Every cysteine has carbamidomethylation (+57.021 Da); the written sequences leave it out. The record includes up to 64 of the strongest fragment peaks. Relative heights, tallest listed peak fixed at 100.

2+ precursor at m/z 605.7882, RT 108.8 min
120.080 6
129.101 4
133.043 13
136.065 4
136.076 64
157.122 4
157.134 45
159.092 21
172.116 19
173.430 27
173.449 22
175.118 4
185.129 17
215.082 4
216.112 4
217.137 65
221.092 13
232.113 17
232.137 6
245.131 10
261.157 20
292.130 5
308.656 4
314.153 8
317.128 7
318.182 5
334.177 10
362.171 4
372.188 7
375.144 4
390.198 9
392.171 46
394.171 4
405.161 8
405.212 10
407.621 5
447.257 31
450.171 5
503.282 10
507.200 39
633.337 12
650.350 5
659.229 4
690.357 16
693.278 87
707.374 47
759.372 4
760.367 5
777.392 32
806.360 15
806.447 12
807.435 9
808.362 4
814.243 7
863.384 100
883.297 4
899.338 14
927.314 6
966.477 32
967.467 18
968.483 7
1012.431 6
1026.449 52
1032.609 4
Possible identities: {"ALYGLWDCGR": "very strong"}
PTMs: only the fixed ones
Monoisotopic mass: 1209.5601 Da
Error: +1.5 ppm
Intensity explained: 49%
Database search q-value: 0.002
From protein: Tudor domain-containing protein 6 (Tdrd6, P61407)
Protein positions: 376-385
Residues whose order the peaks leave open: A1-L2
Fragment matches: 175.118 [y1] | 232.137 [y2] | 392.171 [y3] | 507.200 [y4] | 693.278 [y5] | 806.360 [y6] | 863.384 [y7] | 1026.449 [y8] | 185.129 [b2] | 405.212 [b4] | 375.144 [y3-NH3] | 157.134 [a2] | 221.092 [YG internal] | 334.177 [LYG internal] | 133.043 [Imm-C(cam)] | 136.076 [Imm-Y] | 159.092 [Imm-W]

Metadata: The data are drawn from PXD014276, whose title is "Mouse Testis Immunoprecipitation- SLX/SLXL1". organism=Mus musculus. Testis lysate IP with SLX/SLXL1 antibody on protein A Dynabeads, on-bead trypsin digestion, C18 desalting, nano LC (C18 50 cm, 180 min gradient), Orbitrap Fusion, data-dependent CID. The sample: material: testis lysate; treatment: SLX/SLXL1 antibody immunoprecipitation. Digestion enzyme: trypsin. Peptides were fragmented with HCD.